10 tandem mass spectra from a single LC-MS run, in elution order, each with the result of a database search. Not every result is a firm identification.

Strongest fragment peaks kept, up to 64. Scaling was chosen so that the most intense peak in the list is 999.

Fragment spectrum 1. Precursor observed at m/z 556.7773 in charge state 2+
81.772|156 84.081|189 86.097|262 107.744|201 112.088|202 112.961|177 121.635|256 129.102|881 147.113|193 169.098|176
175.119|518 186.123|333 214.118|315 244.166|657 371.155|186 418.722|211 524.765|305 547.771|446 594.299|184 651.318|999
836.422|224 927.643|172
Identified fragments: no assignments
Call: no confident match

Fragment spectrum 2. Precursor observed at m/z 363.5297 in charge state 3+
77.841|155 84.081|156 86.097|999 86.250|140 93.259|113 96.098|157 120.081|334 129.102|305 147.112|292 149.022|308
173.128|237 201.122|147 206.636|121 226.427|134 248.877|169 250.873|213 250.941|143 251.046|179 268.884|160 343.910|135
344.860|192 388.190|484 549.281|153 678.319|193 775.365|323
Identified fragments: immonium K-NH3 = 84.081, immonium L/I = 86.097, y1-H2O = 129.102, y1 = 147.112, internal TV-CO = 173.128, internal TV = 201.122, y6^2 = 388.190, y4 = 549.281, y5 = 678.319, y6 = 775.365
Call: LTVPEDMRK
Confidence in the match: 80%

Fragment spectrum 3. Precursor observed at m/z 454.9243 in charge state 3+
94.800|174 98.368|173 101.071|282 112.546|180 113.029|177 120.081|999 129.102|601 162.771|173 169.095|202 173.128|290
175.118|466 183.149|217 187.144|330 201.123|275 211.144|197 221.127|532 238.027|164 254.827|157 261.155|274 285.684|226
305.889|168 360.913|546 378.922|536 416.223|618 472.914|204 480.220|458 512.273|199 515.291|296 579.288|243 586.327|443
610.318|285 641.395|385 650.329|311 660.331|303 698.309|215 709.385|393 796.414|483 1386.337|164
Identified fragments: no assignments
Call: not identified

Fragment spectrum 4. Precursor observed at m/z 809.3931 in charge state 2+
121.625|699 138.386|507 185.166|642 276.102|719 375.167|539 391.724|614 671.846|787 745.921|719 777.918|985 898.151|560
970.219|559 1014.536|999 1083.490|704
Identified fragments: b2 = 276.102, b3 = 375.167, y12^2 = 671.846, y9 = 1014.536
Call: M(+15.99)QVDNPQETVEAIK
Confidence in the match: 50%

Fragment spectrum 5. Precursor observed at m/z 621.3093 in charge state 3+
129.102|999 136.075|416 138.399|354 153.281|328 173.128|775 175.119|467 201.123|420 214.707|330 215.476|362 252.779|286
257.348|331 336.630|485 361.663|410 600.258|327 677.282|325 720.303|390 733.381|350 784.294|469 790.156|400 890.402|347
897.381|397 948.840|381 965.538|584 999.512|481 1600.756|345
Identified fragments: a2 = 173.128, y1 = 175.119, b2 = 201.123, y6 = 784.294, y7 = 897.381, b9 = 965.538
Call: SLPRPSVLDIDAM(+15.99)M(+15.99)ER
Confidence in the match: 80%

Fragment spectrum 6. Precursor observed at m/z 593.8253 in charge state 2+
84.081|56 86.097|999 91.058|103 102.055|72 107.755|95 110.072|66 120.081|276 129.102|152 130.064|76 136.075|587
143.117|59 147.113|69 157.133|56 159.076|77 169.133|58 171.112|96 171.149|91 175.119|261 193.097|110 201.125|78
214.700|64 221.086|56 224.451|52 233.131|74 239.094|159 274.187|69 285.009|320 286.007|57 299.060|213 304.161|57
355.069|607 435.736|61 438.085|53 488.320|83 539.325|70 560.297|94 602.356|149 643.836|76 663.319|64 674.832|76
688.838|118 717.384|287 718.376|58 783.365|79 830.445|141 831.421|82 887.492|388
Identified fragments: immonium L/I = 86.097, a2 = 159.076, y1 = 175.119, y2 = 274.187, y8-NH3^2 = 435.736, y4 = 488.320, y5 = 602.356, y6 = 717.384, b8-NH3 = 783.365, y8 = 887.492
Call: ADLGLDNTLVR
Confidence in the match: 95%
Formula: C50H87N15O18; Calculated monoisotopic mass: 1185.6354 Da; Cleavages seen: 6 of 10; Protein's organism: Aspergillus brasiliensis

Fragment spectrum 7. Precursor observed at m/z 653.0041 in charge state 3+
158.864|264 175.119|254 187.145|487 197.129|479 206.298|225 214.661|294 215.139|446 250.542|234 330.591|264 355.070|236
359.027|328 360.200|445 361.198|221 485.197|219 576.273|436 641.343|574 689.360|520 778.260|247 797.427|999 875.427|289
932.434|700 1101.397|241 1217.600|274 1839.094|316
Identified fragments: no assignments
Call: unknown
Seems to contain ions of: HVGFSLVGVQGADITDGQR (3+), giving y1 = 175.119, y3 = 360.200, y5 = 576.273, b6 = 641.343, y6 = 689.360, b8 = 797.427, y8 = 875.427

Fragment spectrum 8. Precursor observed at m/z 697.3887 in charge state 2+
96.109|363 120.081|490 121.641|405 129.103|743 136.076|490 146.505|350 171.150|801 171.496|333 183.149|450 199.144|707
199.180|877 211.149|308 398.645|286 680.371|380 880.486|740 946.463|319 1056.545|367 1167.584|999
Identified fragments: immonium Y = 136.076, a2 = 199.180, y6 = 680.371, y8 = 880.486, y11 = 1167.584
Call: ILTDASLTLAYGR
Confidence in the match: 70%

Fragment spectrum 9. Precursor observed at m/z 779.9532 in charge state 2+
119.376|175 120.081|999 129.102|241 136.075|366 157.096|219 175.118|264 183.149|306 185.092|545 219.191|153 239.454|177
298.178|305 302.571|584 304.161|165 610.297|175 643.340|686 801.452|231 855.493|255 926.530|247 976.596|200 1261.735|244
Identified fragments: y1-H2O = 129.102, immonium Y = 136.075, a2 = 157.096, b2 = 185.092, b3 = 298.178, y8 = 976.596, y10 = 1261.735
Call: SPIWVNINYLVLK
Confidence in the match: 75%

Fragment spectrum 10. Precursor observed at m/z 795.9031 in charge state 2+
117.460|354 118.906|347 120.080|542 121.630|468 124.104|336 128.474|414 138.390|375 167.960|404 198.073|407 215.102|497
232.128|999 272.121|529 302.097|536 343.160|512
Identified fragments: y2-NH3 = 215.102, y2 = 232.128, b3 = 272.121, b4 = 343.160
Call: VGDAVGEVVYALGENV
Confidence in the match: 60%

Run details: Species sampled: Aspergillus brasiliensis CBS 101740. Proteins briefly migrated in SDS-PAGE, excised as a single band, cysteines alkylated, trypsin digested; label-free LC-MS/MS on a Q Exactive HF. The proteins were cleaved with trypsin. What were the spectra measured on? Q Exactive HF.